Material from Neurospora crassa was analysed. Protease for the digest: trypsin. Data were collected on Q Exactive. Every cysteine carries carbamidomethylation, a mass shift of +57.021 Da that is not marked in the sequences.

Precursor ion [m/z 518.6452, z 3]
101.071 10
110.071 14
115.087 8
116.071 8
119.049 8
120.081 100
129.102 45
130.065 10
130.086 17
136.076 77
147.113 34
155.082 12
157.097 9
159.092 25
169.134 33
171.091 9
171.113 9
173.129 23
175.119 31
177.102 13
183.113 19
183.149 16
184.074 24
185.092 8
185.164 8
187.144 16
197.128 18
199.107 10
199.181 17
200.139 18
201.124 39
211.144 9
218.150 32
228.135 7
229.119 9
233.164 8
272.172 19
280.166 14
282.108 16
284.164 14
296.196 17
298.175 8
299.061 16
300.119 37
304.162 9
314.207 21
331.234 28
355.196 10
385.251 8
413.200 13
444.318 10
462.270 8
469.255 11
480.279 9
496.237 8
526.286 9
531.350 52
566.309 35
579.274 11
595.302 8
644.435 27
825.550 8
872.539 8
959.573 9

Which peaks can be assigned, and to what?
mz,ion
147.113,y1 +K
218.150,y2 +A
331.234,y3 +I
444.318,y4 +I
531.350,y5 +S
644.435,y6 +I
872.539,y8 +DL
959.573,y9 +S
201.124,b2 +LS
129.102,y1-H2O
130.086,y1-NH3
200.139,y2-H2O
314.207,y3-NH3
183.113,b2-H2O
284.164,b3-H2O
480.279,b5-H2O
173.129,a2
280.166,int TPV-H2O
282.108,int PSD-H2O
298.175,int TPV
300.119,int PSD
413.200,int PSDL
496.237,int PVPSD
526.286,int PSDLI

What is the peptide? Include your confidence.
* LSTPVPSDLISIIAK | very high

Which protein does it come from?
LsmAD domain-containing protein (NCU05400, Q1K8R9), residues 483 to 497.

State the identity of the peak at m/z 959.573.
m/z 959.573 is identified as y9, representing the last 9 residues (SDLISIIAK), charge 1+.

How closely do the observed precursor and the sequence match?
Computed m/z 518.6431, giving +4.0 ppm error.